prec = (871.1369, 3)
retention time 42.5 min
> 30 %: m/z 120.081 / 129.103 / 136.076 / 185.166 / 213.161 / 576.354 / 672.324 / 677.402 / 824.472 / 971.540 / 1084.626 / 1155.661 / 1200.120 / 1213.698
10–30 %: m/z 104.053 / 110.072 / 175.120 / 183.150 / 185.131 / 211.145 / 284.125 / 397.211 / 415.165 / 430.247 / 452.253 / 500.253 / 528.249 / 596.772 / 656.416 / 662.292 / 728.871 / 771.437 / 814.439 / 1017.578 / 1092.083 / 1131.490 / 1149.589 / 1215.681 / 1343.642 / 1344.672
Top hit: VLTDDAEAAKEAEIAIFFTPFGKK
Confidence in the match: toss-up, 45%
Not ruled out: VITDDAEAAKEAEIAIFFTPFGKK (toss-up, 45%)
Neutral mass: 2610.389 Da
Peaks accounted for, taking the likeliest candidate: 120.081 imm(F), 129.103 y1-H2O, 185.131 internal IA, 185.166 a2, 213.161 b2, 430.247 internal PFGK, 576.354 y5, 672.324 b13^2, 677.402 y6, 728.871 b14^2, 824.472 y7, 971.540 y8, 1084.626 y9, 1092.083 y20^2, 1149.589 y21^2, 1155.661 y10, 1200.120 y22^2, 1343.642 b13

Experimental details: Species in the dataset: Nitratidesulfovibrio vulgaris str. Hildenborough and Methanococcus maripaludis S2. Conditions of this sample: material: whole cells; medium: CCMA medium, anaerobic, 37 °C; time: stationary phase. Digested with trypsin. The mass spectrometer used was Orbitrap Exploris 480, with HCD as the fragmentation method.